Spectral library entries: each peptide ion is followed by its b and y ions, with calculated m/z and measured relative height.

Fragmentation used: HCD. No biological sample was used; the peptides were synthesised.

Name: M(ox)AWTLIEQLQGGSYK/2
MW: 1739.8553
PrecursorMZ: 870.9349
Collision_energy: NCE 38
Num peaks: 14
147.113 29 y1
219.080 52 b2
310.176 25 y2
397.208 19 y3
405.159 54 b3
454.230 31 y4
506.207 13 b4
511.251 100 y5
639.310 34 y6
752.394 34 y7
880.452 12 y8
1009.495 35 y9
1122.579 29 y10
1235.663 14 y11

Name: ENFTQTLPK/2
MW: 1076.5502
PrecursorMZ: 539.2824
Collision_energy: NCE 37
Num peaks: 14
147.113 15 y1
244.093 14 b2
244.166 100 y2
344.205 1 y6^2+
357.250 10 y3
391.161 1 b3
417.740 1 y7^2+
458.297 11 y4
492.209 1 b4
586.356 12 y5
687.404 18 y6
721.315 1 b6
834.472 5 y7
948.515 1 y8

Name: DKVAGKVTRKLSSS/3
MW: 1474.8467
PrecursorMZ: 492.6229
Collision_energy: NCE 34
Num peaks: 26
106.050 5 y1
193.082 6 y2
244.129 22 b2
280.114 2 y3
339.201 1 y6^2+
343.198 15 b3
349.713 1 b7^2+
389.725 1 y7^2+
393.198 1 y4
414.235 2 b4
439.259 2 y8^2+
503.306 4 y9^2+
531.817 25 y10^2+
542.335 1 b10^2+
567.336 95 y11^2+
598.877 4 b11^2+
616.870 100 y12^2+
642.393 3 b12^2+
677.394 2 y6
680.917 1 y13^2+
685.909 2 b13^2+
778.442 6 y7
877.510 6 y8
1005.605 1 y9
1062.627 1 y10
1133.664 1 y11

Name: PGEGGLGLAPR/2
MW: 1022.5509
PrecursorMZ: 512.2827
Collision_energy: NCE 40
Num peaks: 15
155.081 85 b2
175.119 50 y1
257.161 3 y5^2+
272.172 22 y2
284.124 24 b3
341.146 6 b4
343.209 15 y3
398.167 4 b5
456.293 6 y4
513.314 51 y5
626.398 8 y6
683.420 20 y7
740.441 56 y8
869.484 27 y9
926.505 100 y10

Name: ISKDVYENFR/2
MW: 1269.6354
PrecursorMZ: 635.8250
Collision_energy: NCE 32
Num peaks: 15
175.119 6 y1
201.123 5 b2
322.187 3 y2
329.218 2 b3
436.230 13 y3
444.245 12 b4
535.767 25 y8^2+
543.314 4 b5
565.273 15 y4
579.283 23 y9^2+
728.336 59 y5
827.405 48 y6
942.432 100 y7
1070.526 16 y8
1157.559 17 y9

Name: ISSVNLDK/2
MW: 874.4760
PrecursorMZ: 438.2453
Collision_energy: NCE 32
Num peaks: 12
147.113 10 y1
201.123 22 b2
262.140 20 y2
288.155 1 b3
338.187 1 y6^2+
375.224 17 y3
387.224 1 b4
489.267 27 y4
501.267 7 b5
588.335 11 y5
675.367 52 y6
762.399 100 y7

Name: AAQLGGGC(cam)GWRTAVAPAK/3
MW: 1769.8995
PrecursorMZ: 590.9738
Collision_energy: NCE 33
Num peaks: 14
143.081 25 b2
147.113 45 y1
218.150 9 y2
271.140 42 b3
315.203 59 y3
386.240 19 y4
528.801 5 y10^2+
608.816 9 y11^2+
637.327 14 y12^2+
665.838 12 y13^2+
694.349 100 y14^2+
750.891 56 y15^2+
814.920 7 y16^2+
850.438 7 y17^2+